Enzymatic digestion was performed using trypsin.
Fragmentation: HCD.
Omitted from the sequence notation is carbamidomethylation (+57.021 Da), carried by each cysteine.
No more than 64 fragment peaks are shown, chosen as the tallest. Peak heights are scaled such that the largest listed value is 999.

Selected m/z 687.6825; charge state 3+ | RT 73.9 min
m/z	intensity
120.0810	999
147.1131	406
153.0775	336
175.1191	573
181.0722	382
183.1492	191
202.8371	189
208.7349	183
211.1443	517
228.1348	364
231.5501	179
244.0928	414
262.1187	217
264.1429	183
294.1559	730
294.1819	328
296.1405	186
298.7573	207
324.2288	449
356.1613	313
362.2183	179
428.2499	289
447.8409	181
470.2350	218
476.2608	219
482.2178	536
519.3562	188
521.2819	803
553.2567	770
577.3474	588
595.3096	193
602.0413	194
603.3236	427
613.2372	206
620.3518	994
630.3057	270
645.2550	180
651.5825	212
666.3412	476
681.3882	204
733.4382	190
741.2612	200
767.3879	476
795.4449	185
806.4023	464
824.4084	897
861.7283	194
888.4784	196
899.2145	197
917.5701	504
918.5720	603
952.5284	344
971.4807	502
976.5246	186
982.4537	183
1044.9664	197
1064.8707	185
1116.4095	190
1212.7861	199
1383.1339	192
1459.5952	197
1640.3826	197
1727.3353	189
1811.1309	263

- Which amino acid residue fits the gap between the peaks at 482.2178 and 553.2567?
  Delta = 71.0389; match: alanine (A) (residue mass 71.0371).

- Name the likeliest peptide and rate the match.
  (+43.01)-HLLNVINENFGTLAFCR [very strong, 99%]

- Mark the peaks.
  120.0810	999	immonium F
147.1131	406	unknown
153.0775	336	a1
175.1191	573	y1
181.0722	382	b1
183.1492	191	unknown
202.8371	189	unknown
208.7349	183	unknown
211.1443	517	unknown
228.1348	364	int LN
231.5501	179	unknown
244.0928	414	int NE
262.1187	217	int NF
264.1429	183	unknown
294.1559	730	b2
294.1819	328	unknown
296.1405	186	unknown
298.7573	207	unknown
324.2288	449	unknown
356.1613	313	unknown
362.2183	179	unknown
428.2499	289	unknown
447.8409	181	unknown
470.2350	218	unknown
476.2608	219	unknown
482.2178	536	y3
519.3562	188	unknown
521.2819	803	b4
553.2567	770	y4
577.3474	588	unknown
595.3096	193	unknown
602.0413	194	unknown
603.3236	427	b5-NH3
613.2372	206	unknown
620.3518	994	b5
630.3057	270	unknown
645.2550	180	unknown
651.5825	212	unknown
666.3412	476	y5
681.3882	204	unknown
733.4382	190	b6
741.2612	200	unknown
767.3879	476	y6
795.4449	185	unknown
806.4023	464	y7-H2O
824.4084	897	y7
861.7283	194	unknown
888.4784	196	unknown
899.2145	197	unknown
917.5701	504	unknown
918.5720	603	unknown
952.5284	344	unknown
971.4807	502	y8
976.5246	186	b8
982.4537	183	unknown
1044.9664	197	unknown
1064.8707	185	unknown
1116.4095	190	unknown
1212.7861	199	unknown
1383.1339	192	unknown
1459.5952	197	unknown
1640.3826	197	unknown
1727.3353	189	unknown
1811.1309	263	unknown

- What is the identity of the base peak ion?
  m/z 120.0810 is labelled immonium F, which refers to the immonium ion of phenylalanine.

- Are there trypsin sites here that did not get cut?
  The peptide contains none.

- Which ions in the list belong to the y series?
  y1, y3, y4, y5, y6, y7 and y8.